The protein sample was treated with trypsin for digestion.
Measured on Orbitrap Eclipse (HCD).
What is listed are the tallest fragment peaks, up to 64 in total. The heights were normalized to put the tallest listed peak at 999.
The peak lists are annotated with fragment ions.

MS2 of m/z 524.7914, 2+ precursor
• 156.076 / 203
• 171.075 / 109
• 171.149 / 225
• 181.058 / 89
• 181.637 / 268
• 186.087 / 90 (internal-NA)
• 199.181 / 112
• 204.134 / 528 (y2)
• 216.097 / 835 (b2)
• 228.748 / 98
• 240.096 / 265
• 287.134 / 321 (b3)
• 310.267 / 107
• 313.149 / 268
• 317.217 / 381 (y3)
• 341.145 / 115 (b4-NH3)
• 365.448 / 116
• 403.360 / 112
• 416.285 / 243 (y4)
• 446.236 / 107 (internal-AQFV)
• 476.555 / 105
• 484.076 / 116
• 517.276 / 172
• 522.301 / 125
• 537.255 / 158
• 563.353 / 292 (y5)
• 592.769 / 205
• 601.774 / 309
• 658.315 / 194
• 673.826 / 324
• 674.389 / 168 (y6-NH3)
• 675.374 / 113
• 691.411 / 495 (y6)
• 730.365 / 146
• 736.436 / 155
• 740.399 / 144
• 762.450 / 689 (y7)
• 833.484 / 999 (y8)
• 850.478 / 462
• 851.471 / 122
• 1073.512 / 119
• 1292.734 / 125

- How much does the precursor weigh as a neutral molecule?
  Subtract 1.00728 from the m/z and multiply the result by 2: 1047.568 Da.

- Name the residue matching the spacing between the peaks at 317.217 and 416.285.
  For a gap of 99.068, the match is valine (V), with residue mass 99.068.

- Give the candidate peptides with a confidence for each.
  1) TNAAQFVIGK [very high]

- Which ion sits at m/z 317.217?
  The signal at m/z 317.217 corresponds to y3, namely the last 3 residues (IGK), charge 1+.

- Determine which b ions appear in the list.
  b2 and b3.

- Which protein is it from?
  Polyphosphoinositide phosphatase (FIG4, P42837), residues 474 to 483.

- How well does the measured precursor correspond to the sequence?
  The computed m/z is 524.7929; the error is therefore -2.9 ppm.